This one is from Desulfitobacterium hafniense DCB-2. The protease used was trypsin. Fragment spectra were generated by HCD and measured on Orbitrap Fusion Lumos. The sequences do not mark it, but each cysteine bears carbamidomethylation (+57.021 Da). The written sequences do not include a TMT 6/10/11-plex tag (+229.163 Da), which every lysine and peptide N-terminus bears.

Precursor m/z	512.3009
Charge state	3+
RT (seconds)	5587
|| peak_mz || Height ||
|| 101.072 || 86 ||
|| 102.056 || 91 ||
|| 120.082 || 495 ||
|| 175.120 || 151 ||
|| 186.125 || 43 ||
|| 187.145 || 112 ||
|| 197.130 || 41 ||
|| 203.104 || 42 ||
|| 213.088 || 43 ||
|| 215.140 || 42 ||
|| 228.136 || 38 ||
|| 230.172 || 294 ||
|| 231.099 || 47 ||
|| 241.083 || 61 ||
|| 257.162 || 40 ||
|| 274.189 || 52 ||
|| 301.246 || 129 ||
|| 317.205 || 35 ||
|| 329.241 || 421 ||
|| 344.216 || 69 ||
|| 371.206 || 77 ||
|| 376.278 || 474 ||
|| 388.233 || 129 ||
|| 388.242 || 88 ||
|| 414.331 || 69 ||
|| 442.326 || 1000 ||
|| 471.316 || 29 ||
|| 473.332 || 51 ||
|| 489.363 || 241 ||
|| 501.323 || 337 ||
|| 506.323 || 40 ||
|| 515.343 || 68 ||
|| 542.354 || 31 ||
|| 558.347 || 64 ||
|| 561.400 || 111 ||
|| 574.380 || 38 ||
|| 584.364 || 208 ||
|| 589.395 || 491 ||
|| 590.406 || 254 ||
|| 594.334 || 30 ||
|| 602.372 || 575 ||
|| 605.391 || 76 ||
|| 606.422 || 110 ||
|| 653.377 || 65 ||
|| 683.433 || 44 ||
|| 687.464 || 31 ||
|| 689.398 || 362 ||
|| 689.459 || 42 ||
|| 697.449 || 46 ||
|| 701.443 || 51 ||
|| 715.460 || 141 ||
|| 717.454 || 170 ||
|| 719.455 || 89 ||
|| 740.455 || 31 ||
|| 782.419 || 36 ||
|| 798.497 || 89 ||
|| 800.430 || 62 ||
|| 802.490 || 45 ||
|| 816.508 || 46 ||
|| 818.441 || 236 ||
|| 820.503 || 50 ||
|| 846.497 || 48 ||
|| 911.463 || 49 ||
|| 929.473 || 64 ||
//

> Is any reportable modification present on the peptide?
No modifications to list.

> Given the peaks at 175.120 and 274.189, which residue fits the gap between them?
Gap of 99.069 observed, consistent with residue mass 99.068 for valine (V).

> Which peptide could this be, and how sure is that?
VLFQESTLNVR
Reliability: very strong, 99%

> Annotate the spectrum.
442.326 [b2], 120.082 [Imm-F], 589.395 [b3], 329.241 [b1], 689.398 [y6], 230.172 [cleaved tag], 818.441 [y7], 717.454 [b4], 175.120 [y1], 301.246 [a1], 388.233 [y3], 187.145 [int. TL-CO], 561.400 [a3], 102.056 [Imm-E], 101.072 [Imm-Q], 371.206 [y3-NH3], 414.331 [a2], 929.473 [y8-NH3], 800.430 [y7-H2O], 274.189 [y2], 846.497 [b5], 689.459 [a4], 215.140 [int. TL], 197.130 [int. TL-H2O], 257.162 [y2-NH3], 228.136 [int. LN]

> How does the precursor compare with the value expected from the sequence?
The expected m/z is 512.2979, making the error +5.9 ppm.

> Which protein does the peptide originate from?
Cytoplasmic chaperone TorD family protein (Dhaf_4691, B8FXT7), residues 112 to 122.